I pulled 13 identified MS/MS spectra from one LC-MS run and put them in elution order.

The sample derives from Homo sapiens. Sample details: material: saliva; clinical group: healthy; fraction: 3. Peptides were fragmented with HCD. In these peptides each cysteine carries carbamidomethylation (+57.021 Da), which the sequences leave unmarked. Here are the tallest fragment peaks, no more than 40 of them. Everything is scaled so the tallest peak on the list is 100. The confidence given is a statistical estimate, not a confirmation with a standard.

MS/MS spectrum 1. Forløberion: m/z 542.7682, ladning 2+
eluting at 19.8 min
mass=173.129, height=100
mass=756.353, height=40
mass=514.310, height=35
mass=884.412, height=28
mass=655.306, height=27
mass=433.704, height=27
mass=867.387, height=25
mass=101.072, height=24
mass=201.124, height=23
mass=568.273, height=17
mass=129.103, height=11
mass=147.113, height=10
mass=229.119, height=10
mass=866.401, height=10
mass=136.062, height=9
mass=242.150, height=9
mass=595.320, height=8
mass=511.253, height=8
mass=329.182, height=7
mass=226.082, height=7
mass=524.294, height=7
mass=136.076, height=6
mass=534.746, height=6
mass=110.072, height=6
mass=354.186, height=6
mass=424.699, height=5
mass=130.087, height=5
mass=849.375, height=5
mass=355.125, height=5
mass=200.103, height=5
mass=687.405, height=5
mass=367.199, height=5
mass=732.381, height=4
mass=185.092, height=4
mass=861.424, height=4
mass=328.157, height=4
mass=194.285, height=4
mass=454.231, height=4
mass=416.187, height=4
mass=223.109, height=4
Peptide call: SIQTSGGSGYK (prob. 99%)
Precursor mass error: +2.0 ppm; Species: Homo sapiens; Precursor neutral mass: 1083.522 Da
Fragment annotation:
- 173.129: a2
- 756.353: y8
- 884.412: y9
- 655.306: y7
- 433.704: y9-H2O++
- 867.387: y9-NH3
- 101.072: Imm-Q
- 201.124: b2
- 568.273: y6
- 129.103: y1-H2O
- 147.113: y1
- 866.401: y9-H2O
- 242.150: IQ internal
- 511.253: y5
- 329.182: b3
- 136.076: Imm-Y
- 130.087: y1-NH3
- 367.199: y3
- 328.157: y7++
- 454.231: y4

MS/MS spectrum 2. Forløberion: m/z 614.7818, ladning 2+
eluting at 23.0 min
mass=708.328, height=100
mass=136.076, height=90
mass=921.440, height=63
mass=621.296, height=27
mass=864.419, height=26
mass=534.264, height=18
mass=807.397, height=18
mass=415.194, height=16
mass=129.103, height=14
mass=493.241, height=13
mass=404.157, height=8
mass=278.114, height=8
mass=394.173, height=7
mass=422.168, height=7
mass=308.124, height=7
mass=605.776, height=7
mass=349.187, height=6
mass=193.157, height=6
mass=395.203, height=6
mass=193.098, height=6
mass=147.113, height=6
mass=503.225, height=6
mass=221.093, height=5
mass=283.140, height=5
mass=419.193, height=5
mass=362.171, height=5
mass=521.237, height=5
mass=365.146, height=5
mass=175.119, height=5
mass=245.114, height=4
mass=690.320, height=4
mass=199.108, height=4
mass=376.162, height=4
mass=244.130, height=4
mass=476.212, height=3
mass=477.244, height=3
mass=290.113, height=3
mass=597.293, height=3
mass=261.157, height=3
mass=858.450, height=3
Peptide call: SGYGGVSSGSTGGR (prob. 99%)
Precursor mass error: +0.9 ppm; Species: Homo sapiens; Precursor neutral mass: 1227.549 Da
Fragment annotation:
- 708.328: y8
- 136.076: Imm-Y
- 921.440: y11
- 621.296: y7
- 864.419: y10
- 534.264: y6
- 807.397: y9
- 493.241: a6
- 404.157: b5-H2O
- 278.114: GYG internal
- 394.173: a5
- 422.168: b5
- 308.124: b3
- 605.776: precursor-H2O++
- 193.098: GY-CO internal
- 503.225: b6-H2O
- 221.093: GY internal
- 521.237: b6
- 365.146: b4
- 175.119: y1
- 690.320: y8-H2O
- 244.130: GVS internal
- 477.244: y5
- 290.113: b3-H2O

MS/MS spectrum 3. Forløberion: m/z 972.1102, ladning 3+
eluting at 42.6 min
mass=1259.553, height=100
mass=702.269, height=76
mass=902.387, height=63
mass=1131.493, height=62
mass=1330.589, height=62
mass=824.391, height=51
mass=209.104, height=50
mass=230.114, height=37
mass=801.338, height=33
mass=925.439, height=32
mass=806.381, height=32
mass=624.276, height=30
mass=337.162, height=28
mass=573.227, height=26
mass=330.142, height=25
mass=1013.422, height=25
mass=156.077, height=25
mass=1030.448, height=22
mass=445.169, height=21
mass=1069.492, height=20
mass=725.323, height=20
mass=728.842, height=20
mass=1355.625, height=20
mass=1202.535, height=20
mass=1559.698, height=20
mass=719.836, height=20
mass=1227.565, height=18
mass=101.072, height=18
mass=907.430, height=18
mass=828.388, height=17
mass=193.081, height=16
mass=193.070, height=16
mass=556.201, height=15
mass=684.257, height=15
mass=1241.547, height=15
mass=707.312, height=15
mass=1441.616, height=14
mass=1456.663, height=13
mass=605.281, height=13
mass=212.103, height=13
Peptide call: AHQTGETVTGSGTQTQAGATQTVEQDSSH (prob. 99%)
Precursor mass error: +3.9 ppm; Species: Homo sapiens; Precursor neutral mass: 2913.309 Da
Fragment annotation:
- 1259.553: y12
- 702.269: y6
- 902.387: y8
- 1131.493: y10
- 1330.589: y13
- 824.391: b8
- 209.104: b2
- 230.114: QT internal
- 801.338: y7
- 925.439: b9
- 806.381: b8-H2O
- 624.276: b6
- 337.162: b3
- 573.227: y5
- 330.142: y3
- 1013.422: y9-NH3
- 156.077: y1
- 1030.448: y9
- 445.169: y4
- 1069.492: b11
- 725.323: b7
- 728.842: b15++
- 1355.625: b14
- 1202.535: y11
- 1559.698: y15
- 719.836: b15-H2O++
- 1227.565: b13
- 101.072: Imm-Q
- 907.430: b9-H2O
- 828.388: b17++
- 556.201: y5-NH3
- 684.257: y6-H2O
- 1241.547: y12-H2O
- 707.312: b7-H2O
- 1441.616: y14-NH3
- 1456.663: b15
- 605.281: b13-H2O++
- 212.103: QT-H2O internal

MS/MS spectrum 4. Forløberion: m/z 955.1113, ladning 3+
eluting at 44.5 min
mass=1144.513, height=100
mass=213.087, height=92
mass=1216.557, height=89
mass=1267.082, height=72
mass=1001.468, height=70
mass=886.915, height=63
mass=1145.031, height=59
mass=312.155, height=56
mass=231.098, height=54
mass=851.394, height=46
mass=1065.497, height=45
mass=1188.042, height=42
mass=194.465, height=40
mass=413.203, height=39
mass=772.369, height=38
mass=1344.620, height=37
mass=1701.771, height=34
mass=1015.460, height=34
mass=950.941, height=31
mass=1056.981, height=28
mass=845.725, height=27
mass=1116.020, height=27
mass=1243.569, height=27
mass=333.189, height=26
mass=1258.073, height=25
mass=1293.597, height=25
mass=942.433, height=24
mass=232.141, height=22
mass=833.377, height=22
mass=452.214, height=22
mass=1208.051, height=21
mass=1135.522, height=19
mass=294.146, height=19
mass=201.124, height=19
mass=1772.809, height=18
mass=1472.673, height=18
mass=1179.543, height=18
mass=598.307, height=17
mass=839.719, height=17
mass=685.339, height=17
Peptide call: ETVTGSGTQTQAGATQTVEQDSSHQTGR via the M+1 peak (prob. 90%)
Species: Homo sapiens; Precursor neutral mass: 2862.312 Da (M+1 peak)
Fragment annotation:
- 213.087: b2-H2O
- 1216.557: y24++
- 1267.082: y25++
- 1001.468: y19++
- 886.915: y17++
- 312.155: b3-H2O
- 231.098: b2
- 851.394: y16++
- 1065.497: y20++
- 1188.042: y23++
- 413.203: b4-H2O
- 772.369: y7
- 1344.620: y12
- 1701.771: y16
- 1015.460: y9
- 950.941: y18++
- 1056.981: y20-NH3++
- 1116.020: y21++
- 1243.569: y11
- 333.189: y3
- 1258.073: y25-H2O++
- 942.433: y18-NH3++
- 232.141: y2
- 1208.051: y24-NH3++
- 1135.522: y22-H2O++
- 201.124: TV internal
- 1772.809: y17
- 1472.673: y13
- 1179.543: y23-NH3++
- 598.307: y5
- 685.339: y6

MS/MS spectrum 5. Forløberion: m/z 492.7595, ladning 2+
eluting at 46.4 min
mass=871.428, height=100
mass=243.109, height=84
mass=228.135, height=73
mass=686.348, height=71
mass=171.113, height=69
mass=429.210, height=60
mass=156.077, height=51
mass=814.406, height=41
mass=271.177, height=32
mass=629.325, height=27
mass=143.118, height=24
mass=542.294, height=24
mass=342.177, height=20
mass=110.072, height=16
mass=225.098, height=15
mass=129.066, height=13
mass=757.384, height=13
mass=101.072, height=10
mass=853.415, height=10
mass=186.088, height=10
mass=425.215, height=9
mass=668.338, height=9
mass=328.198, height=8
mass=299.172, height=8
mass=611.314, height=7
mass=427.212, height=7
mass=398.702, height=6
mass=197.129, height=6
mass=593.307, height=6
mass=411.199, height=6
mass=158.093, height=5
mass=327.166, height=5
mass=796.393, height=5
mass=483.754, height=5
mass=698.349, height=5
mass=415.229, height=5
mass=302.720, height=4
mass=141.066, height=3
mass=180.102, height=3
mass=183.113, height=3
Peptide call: LGGAGSISVSH (prob. 99%)
Precursor mass error: +0.9 ppm; Species: Homo sapiens; Precursor neutral mass: 983.504 Da
Fragment annotation:
- 871.428: y10
- 243.109: y2
- 228.135: b3
- 686.348: y7
- 171.113: b2
- 429.210: y4
- 156.077: y1
- 814.406: y9
- 271.177: a4
- 629.325: y6
- 143.118: a2
- 542.294: y5
- 342.177: y3
- 110.072: Imm-H
- 225.098: y2-H2O
- 129.066: GA internal
- 757.384: y8
- 101.072: GA-CO internal
- 853.415: y10-H2O
- 186.088: GGA internal
- 425.215: b6-H2O
- 668.338: y7-H2O
- 299.172: b4
- 611.314: y6-H2O
- 427.212: y10-H2O++
- 398.702: y9-H2O++
- 411.199: y4-H2O
- 796.393: y9-H2O
- 483.754: precursor-H2O++

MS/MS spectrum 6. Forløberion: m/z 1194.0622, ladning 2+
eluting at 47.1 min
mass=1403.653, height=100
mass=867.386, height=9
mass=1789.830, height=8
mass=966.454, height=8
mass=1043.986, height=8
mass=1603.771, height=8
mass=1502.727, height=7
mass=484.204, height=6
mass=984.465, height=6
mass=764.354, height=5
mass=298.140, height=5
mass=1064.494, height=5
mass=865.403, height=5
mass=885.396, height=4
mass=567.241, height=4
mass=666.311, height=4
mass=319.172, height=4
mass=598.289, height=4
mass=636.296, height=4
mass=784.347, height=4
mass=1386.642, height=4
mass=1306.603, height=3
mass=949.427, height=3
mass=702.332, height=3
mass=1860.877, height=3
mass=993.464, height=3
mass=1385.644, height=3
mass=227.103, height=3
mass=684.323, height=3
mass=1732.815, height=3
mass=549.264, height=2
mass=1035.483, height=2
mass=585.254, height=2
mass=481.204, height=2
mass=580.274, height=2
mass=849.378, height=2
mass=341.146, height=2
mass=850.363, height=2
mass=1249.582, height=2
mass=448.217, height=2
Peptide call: VSNPEAGETVPGGQAQTGASTESGR (prob. 99%)
Precursor mass error: +4.3 ppm; Species: Homo sapiens; Precursor neutral mass: 2386.110 Da
Fragment annotation:
- 1403.653: y15
- 867.386: b9-H2O
- 1789.830: y19
- 966.454: b10-H2O
- 1043.986: y22++
- 1603.771: y17
- 1502.727: y16
- 484.204: PEAGE internal
- 984.465: b10
- 764.354: y8
- 298.140: PEA internal
- 1064.494: y11
- 865.403: y9
- 885.396: b9
- 319.172: y3
- 598.289: b6
- 636.296: y6
- 784.347: b8
- 1386.642: y15-H2O isotope
- 1306.603: y14
- 702.332: y15++
- 1860.877: y20
- 993.464: y10
- 1385.644: y15-H2O
- 227.103: PE internal
- 1732.815: y18
- 549.264: y5
- 1035.483: y22-NH3++
- 585.254: PEAGET internal
- 580.274: b6-H2O
- 341.146: NPE internal
- 1249.582: y13
- 448.217: y4

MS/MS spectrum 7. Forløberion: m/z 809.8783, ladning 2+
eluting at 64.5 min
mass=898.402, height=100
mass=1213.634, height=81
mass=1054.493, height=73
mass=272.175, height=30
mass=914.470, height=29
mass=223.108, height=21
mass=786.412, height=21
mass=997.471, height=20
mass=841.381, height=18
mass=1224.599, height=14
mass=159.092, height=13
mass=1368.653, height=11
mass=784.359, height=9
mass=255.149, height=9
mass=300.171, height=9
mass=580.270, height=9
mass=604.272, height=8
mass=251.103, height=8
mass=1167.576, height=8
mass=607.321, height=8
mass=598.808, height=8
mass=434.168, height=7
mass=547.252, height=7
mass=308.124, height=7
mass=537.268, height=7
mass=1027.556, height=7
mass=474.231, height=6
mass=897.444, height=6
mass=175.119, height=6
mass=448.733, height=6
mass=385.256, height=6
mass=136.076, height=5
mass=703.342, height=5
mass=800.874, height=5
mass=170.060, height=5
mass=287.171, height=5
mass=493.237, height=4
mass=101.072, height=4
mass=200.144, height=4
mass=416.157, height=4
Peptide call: SYGSGLGVGGGFSSSSGR (prob. 99%)
Precursor mass error: +2.3 ppm; Precursor neutral mass: 1617.742 Da
Fragment annotation:
- 898.402: y10
- 1054.493: y12
- 223.108: a2
- 997.471: y11
- 841.381: y9
- 1224.599: y14
- 1368.653: y16
- 784.359: y8
- 580.270: y6
- 604.272: b7-H2O
- 251.103: b2
- 1167.576: y13
- 434.168: b5-H2O
- 547.252: b6-H2O
- 308.124: b3
- 175.119: y1
- 136.076: Imm-Y
- 703.342: b8-H2O
- 800.874: precursor-H2O++
- 493.237: y5

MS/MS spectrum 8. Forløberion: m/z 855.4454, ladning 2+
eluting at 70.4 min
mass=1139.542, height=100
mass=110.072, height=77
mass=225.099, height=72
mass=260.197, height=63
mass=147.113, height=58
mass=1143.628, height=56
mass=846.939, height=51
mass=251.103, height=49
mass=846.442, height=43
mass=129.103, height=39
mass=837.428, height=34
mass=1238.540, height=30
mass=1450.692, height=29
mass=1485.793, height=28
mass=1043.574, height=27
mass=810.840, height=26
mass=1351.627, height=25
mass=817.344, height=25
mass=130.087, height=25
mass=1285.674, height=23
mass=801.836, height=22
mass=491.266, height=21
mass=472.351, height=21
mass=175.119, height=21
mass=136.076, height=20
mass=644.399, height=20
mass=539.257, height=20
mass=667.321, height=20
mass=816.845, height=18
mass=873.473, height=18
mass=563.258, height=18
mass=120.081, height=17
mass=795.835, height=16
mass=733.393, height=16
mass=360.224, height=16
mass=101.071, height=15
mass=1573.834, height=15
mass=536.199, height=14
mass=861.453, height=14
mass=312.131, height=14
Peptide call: HSSINQGLNN[Deamidated]GDLVLK (prob. 95%); or HSSINQGLN[Deamidated]NGDLVLK (prob. 5%)
Positional isomers that this scan does not fully resolve.
Precursor mass error: +1.1 ppm; Species: Homo sapiens; Precursor neutral mass: 1708.876 Da
Fragment annotation, taking the likeliest candidate:
- 110.072: Imm-H
- 225.099: b2
- 260.197: y2
- 147.113: y1
- 846.939: precursor-NH3++
- 846.442: precursor-H2O++
- 129.103: y1-H2O
- 837.428: b8
- 1238.540: b12
- 1450.692: b14
- 1485.793: y14
- 1043.574: y10
- 1351.627: b13
- 130.087: y1-NH3
- 1285.674: y12
- 472.351: y4
- 644.399: y6
- 539.257: b5
- 667.321: b6
- 873.473: y8
- 101.071: Imm-Q
- 312.131: b3

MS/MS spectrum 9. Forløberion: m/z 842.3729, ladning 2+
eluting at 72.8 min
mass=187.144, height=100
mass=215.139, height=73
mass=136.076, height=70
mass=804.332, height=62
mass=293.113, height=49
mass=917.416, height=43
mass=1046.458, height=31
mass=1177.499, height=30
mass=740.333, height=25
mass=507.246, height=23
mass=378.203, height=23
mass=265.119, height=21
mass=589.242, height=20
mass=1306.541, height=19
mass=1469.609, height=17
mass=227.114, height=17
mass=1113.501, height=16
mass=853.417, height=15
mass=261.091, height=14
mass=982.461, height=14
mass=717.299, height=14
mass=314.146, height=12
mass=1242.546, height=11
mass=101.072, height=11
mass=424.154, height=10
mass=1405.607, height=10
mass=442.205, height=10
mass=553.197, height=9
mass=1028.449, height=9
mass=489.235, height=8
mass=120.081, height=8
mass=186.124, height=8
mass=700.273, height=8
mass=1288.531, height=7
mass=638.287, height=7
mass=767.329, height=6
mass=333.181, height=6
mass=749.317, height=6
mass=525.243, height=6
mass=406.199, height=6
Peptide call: TLYEMELSQM[Oxidation]QSHA (prob. 99%)
Precursor mass error: +1.9 ppm; Species: Homo sapiens; Precursor neutral mass: 1682.731 Da
Fragment annotation:
- 187.144: a2
- 215.139: b2
- 136.076: Imm-Y
- 804.332: y7
- 293.113: YE internal
- 917.416: y8
- 1046.458: y9
- 1177.499: y10
- 740.333: y7-CH4SO
- 507.246: b4
- 378.203: b3
- 265.119: YE-CO internal
- 589.242: y5
- 1306.541: y11
- 1469.609: y12
- 227.114: y2
- 1113.501: y10-CH4SO
- 853.417: y8-CH4SO
- 261.091: EM internal
- 982.461: y9-CH4SO
- 717.299: y6
- 314.146: y3
- 1242.546: b10
- 101.072: Imm-Q
- 424.154: YEM internal
- 1405.607: y12-CH4SO
- 442.205: y4
- 553.197: YEME internal
- 1028.449: y9-H2O
- 489.235: b4-H2O
- 700.273: y6-NH3
- 1288.531: y11-H2O
- 638.287: b5
- 767.329: b6
- 749.317: b6-H2O
- 525.243: y5-CH4SO
- 406.199: LYE internal

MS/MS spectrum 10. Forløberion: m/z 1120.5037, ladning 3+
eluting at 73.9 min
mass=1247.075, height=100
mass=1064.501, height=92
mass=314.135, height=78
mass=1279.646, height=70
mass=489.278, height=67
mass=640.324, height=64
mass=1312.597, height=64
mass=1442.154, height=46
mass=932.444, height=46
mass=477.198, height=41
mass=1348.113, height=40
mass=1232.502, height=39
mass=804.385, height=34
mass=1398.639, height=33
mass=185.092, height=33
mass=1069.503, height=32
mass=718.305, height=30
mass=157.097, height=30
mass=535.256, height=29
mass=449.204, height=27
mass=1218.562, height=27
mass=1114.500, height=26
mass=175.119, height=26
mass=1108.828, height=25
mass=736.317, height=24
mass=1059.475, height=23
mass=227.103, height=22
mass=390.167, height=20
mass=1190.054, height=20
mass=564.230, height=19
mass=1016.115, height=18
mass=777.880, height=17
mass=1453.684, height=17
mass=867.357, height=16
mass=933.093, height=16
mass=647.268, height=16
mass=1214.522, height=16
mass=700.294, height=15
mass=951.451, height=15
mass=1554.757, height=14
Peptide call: PEYSTAM[Oxidation]GAGGGHPEAFESSTPLHQAEDSQVR (prob. 85%)
Precursor mass error: +2.9 ppm; Species: Homo sapiens; Precursor neutral mass: 3358.489 Da
Fragment annotation:
- 1064.501: y19++
- 1279.646: y11
- 489.278: y4
- 640.324: y11++
- 1442.154: y28++
- 932.444: y8
- 477.198: b4
- 1232.502: b13
- 804.385: y7
- 1069.503: y9
- 535.256: y9++
- 449.204: a4
- 1218.562: y23++
- 1114.500: precursor-H2O+++
- 175.119: y1
- 227.103: b2
- 390.167: b3
- 1190.054: y22++
- 777.880: y14++
- 1214.522: b24++
- 951.451: y17++
- 1554.757: y14

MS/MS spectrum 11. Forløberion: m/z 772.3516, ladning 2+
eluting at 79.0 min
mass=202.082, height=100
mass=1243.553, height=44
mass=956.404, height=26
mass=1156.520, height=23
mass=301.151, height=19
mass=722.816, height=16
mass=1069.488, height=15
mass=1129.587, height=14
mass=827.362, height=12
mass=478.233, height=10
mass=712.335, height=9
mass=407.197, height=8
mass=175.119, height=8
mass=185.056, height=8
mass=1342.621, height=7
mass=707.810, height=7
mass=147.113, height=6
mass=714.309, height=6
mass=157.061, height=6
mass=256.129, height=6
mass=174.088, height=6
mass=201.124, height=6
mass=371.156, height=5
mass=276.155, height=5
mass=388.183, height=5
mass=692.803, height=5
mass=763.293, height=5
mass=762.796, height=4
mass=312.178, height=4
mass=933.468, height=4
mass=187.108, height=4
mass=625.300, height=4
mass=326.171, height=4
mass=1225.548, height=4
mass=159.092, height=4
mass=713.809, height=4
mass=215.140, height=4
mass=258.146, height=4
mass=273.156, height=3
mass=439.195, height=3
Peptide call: SNVSSIEDSFAMEK (prob. 99%)
Precursor mass error: +0.9 ppm; Species: Homo sapiens; Precursor neutral mass: 1542.689 Da
Fragment annotation:
- 202.082: b2
- 1243.553: y11
- 956.404: y8
- 1156.520: y10
- 301.151: b3
- 1069.488: y9
- 827.362: y7
- 478.233: y4
- 712.335: y6
- 407.197: y3
- 185.056: b2-NH3
- 1342.621: y12
- 147.113: y1
- 174.088: a2
- 201.124: SI internal
- 371.156: b4-NH3
- 276.155: y2
- 388.183: b4
- 187.108: VS internal
- 625.300: y5
- 1225.548: y11-H2O
- 258.146: y2-H2O
- 273.156: a3

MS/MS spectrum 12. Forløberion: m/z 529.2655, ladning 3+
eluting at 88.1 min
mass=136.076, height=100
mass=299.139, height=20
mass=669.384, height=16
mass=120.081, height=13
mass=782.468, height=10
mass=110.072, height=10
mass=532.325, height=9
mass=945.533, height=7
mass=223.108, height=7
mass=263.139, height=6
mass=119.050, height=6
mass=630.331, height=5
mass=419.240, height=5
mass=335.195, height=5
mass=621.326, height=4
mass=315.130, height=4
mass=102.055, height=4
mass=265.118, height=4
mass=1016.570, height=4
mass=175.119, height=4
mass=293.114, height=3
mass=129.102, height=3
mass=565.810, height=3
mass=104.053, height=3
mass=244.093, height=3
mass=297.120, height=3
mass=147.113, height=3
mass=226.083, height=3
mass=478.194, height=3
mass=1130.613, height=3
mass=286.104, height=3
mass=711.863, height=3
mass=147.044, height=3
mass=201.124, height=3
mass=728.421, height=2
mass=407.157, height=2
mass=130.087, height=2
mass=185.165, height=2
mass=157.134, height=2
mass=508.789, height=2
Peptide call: YYQ[Deamidated]NAYLHLRPF (prob. 98%)
Precursor mass error: +1.4 ppm; Species: Homo sapiens; Precursor neutral mass: 1584.775 Da
Fragment annotation:
- 136.076: Imm-Y
- 299.139: a2
- 669.384: y5
- 120.081: Imm-F
- 782.468: y6
- 110.072: Imm-H
- 532.325: y4
- 945.533: y7
- 263.139: y2
- 630.331: y10++
- 419.240: y3
- 335.195: y5++
- 315.130: Q[Deamidated]NA internal
- 265.118: YQ[Deamidated]-CO internal
- 1016.570: y8
- 293.114: YQ[Deamidated] internal
- 565.810: y9++
- 244.093: Q[Deamidated]N internal
- 478.194: YQ[Deamidated]NA internal
- 1130.613: y9
- 711.863: y11++
- 407.157: YQ[Deamidated]N internal
- 508.789: y8++

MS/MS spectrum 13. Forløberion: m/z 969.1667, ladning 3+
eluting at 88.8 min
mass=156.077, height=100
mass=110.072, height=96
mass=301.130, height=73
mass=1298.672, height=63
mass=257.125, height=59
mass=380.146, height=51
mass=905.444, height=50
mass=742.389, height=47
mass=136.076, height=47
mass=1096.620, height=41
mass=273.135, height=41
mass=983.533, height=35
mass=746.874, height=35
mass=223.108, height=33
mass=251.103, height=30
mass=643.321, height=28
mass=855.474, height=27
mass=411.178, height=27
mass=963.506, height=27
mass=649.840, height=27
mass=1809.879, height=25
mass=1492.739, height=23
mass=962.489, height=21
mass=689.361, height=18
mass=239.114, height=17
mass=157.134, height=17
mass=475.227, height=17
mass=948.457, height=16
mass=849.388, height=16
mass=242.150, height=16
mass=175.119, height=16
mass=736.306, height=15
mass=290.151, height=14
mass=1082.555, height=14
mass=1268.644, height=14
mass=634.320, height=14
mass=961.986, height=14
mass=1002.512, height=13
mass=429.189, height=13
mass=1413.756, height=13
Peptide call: HYQTLVIQLPGYPQHQTVTTTEITH (prob. 99%)
Precursor mass error: +0.4 ppm; Species: Homo sapiens; Precursor neutral mass: 2904.478 Da
Fragment annotation:
- 156.077: y1
- 110.072: Imm-H
- 301.130: b2
- 257.125: y2
- 905.444: y16++
- 742.389: b6
- 136.076: Imm-Y
- 1096.620: b9
- 273.135: a2
- 983.533: b8
- 746.874: y13++
- 643.321: b5
- 855.474: b7
- 411.178: b3-H2O
- 1809.879: y16
- 1492.739: y13
- 962.489: y17++ isotope
- 239.114: y2-H2O
- 242.150: IQ internal
- 1082.555: y19++
- 1268.644: b22++
- 634.320: y11++
- 961.986: y17++
- 1002.512: y9
- 429.189: b3
- 1413.756: b12